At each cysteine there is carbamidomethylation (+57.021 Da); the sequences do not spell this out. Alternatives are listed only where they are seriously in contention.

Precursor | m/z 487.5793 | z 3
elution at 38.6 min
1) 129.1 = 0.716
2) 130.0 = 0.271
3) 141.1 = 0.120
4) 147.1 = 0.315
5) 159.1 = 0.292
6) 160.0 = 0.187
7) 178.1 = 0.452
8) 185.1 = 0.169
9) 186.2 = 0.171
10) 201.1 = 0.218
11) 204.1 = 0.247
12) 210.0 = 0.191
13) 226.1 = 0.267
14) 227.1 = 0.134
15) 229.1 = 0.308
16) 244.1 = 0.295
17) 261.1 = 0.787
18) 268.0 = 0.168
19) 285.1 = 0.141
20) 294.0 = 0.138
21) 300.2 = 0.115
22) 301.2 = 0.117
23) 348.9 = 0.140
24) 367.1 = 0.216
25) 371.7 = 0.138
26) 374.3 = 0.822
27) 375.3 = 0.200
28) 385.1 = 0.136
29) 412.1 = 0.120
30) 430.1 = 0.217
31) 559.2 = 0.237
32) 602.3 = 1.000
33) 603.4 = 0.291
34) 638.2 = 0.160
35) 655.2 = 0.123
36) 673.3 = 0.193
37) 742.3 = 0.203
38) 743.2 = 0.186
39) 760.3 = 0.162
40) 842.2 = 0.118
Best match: DKGEENSVIDLGGK
Probability: 99%
PTMs: none
Calculated mass: 1459.7155 Da
Share of listed intensity explained: 62%
Bond coverage: 10 of 13
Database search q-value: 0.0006
Fragment matches: y1-H2O (129.1); y1 (147.1); y2 (204.1); b2-H2O (226.1); b2 (244.1); y3 (261.1); b3 (301.2); b7-H2O++ (371.7); y4 (374.3); y4 13C (375.3); b4-H2O (412.1); b4 or b8++ (430.1); b5 (559.2); y6 (602.3); y6 13C (603.4); b6-H2O (655.2); b6 (673.3); b7-H2O (742.3); b7 (760.3)

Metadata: The peptides come from proteins digested with trypsin. These are HCD spectra. Fragment masses are of low resolution, good to about 0.5 m/z.